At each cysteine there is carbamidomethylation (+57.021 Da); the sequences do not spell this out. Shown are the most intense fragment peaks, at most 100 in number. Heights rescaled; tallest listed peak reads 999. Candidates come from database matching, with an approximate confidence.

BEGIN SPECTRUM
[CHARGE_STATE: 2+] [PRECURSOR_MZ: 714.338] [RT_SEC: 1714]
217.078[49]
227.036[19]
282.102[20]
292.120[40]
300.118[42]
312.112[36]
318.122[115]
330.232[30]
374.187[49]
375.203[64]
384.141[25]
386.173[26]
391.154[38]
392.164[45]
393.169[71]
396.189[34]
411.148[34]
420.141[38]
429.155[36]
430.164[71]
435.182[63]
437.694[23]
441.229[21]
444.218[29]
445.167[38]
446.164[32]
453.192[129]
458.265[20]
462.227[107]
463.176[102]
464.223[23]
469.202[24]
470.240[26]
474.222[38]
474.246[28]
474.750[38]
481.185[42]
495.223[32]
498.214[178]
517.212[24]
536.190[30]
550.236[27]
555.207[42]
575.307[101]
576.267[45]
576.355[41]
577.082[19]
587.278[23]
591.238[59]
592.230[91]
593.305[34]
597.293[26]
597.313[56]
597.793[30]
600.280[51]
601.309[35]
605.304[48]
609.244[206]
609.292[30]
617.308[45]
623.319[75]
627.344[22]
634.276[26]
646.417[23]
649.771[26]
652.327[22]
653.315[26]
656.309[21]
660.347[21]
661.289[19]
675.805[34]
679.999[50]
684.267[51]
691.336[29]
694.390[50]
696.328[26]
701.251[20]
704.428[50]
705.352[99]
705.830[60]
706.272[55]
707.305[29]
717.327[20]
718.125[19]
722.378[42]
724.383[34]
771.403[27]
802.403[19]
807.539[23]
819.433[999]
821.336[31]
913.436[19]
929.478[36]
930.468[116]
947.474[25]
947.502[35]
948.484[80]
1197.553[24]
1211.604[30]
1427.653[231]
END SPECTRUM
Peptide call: TDTYQPFISGNGK, 99%
Mods: none; Matched intensity: 48%; Bonds covered: 8 of 12; Neutral mass: 1426.661 Da; Stretches of unproven order: T1-D2, G10-K13
Fragment assignments:
mz,ion
375.20,y(4)+
462.23,y(5)+
575.31,y(6)+
722.38,y(7)+
819.43,y(8)+
947.50,y(9)+
474.25,y(9)++
1211.60,y(11)+
217.08,b(2)+
318.12,b(3)+
481.19,b(4)+
609.24,b(5)+
444.22,y(5)-H2O+
802.40,y(8)-NH3+
929.48,y(9)-H2O+
930.47,y(9)-NH3+
597.29,y(11)-H2O++
597.79,y(11)-NH3++
300.12,b(3)-H2O+
463.18,b(4)-H2O+
591.24,b(5)-H2O+
592.23,b(5)-NH3+
453.19,a(4)+
705.35,precursor-H2O++
705.83,precursor-NH3++

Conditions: The enzyme used for digestion was trypsin.